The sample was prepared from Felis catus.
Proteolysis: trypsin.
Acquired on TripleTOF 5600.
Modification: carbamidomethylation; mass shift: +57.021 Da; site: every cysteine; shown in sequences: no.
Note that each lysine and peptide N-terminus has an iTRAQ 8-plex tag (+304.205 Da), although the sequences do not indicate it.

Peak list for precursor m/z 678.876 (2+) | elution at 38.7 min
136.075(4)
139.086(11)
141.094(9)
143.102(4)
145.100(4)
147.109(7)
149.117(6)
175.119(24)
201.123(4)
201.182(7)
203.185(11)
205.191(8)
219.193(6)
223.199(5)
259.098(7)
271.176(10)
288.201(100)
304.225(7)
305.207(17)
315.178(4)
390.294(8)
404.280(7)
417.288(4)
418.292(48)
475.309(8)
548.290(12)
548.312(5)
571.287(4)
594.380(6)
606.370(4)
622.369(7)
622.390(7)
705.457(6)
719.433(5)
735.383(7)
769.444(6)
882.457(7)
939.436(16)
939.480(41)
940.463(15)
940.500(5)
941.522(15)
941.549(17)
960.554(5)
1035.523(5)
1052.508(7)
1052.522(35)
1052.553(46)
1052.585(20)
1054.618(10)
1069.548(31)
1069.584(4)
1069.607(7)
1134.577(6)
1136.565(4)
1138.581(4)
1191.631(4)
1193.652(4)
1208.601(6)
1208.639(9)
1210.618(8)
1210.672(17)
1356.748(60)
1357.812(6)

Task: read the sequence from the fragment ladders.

Charge 2+ and m/z 678.876 put the neutral mass of the precursor at 1355.737 Da.

y ladder, starting at 19.018 for water plus a proton, read from the C-terminus:
y1 175.119: +156.101 = R
y2 288.201: +113.082 = L/I
y? 735.383: +447.182 = an unread stretch
y? 882.457: +147.074 = F
y? 939.480: +57.023 = G
From: last y ion; to: whole peptide (MH+); difference: 417.26 = L/I with the terminal +304.21

The b ions, taken from the N-terminus, build up from a proton (1.007):
b1 418.292: +417.285 = L/I with the terminal +304.21
b2 475.309: +57.017 = G
b3 622.390: +147.081 = F
b4 769.444: +147.054 = F
b? 1069.548: +300.104 = a gap that fits H + Y, or N + W (order open)
Subtract the last b ion from the whole peptide (MH+, less water): 269.19 = a gap that fits L/I + R (order open)

Together the steps give LGFF[gap 300.104]LR, with each open stretch written as its mass. I and L are not distinguished.

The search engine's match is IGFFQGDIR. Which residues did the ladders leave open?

QGD weighs 300.107, for the gap of 300.104.
Total: 1355.750 Da calculated, 1355.737 Da from the precursor.

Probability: 0.99
Identified fragments: 175.119 is y1+ | 271.176 is y2-NH3+ | 288.201 is y2+ | 418.292 is b1+ | 475.309 is b2+ | 571.287 is y5-NH3+ | 594.380 is a3+ | 622.390 is b3+ | 735.383 is y6+ | 769.444 is b4+ | 882.457 is y7+ | 939.480 is y8+ | 1052.522 is b7-NH3+ | 1069.548 is b7+ | 1356.748 is precursor+